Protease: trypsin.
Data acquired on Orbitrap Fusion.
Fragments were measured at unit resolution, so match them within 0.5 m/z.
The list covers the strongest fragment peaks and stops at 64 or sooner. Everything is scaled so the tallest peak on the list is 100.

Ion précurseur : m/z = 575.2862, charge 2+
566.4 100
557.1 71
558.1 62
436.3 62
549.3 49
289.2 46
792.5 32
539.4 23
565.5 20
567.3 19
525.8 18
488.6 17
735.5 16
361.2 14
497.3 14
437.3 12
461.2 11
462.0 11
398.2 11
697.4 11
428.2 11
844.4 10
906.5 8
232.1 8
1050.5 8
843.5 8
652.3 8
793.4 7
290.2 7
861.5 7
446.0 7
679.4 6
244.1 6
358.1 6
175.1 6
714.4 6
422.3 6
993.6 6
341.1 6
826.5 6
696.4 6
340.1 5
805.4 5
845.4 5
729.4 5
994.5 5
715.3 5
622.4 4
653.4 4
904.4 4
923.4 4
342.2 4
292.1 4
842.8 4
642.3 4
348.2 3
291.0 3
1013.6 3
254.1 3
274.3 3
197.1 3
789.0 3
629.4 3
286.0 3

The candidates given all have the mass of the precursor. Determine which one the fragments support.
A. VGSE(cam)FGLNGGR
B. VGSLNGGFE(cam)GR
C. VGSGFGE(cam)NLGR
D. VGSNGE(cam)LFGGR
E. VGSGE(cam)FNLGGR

Candidate D. Matches among the b and y ions: 10 for A, 13 for B, 9 for C, 16 for D and 10 for E.

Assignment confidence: 0.90
Fragment ions:
m/z 175.1: y1
m/z 232.1: y2
m/z 244.1: b3
m/z 289.2: y3
m/z 340.1: b4-H2O
m/z 341.1: b4-NH3
m/z 358.1: b4
m/z 398.2: b5-NH3
m/z 436.3: y4
m/z 437.3: y4 isotope
m/z 497.3: y9 2+
m/z 525.8: y10 2+
m/z 549.3: y5
m/z 566.4: prec-H2O 2+
m/z 696.4: b7-H2O
m/z 697.4: b7-NH3
m/z 714.4: b7
m/z 735.5: y6
m/z 792.5: y7
m/z 793.4: y7 isotope
m/z 843.5: b8-H2O
m/z 844.4: b8-NH3
m/z 845.4: b8-NH3 isotope
m/z 861.5: b8
m/z 906.5: y8
m/z 993.6: y9
m/z 994.5: y9 isotope
m/z 1050.5: y10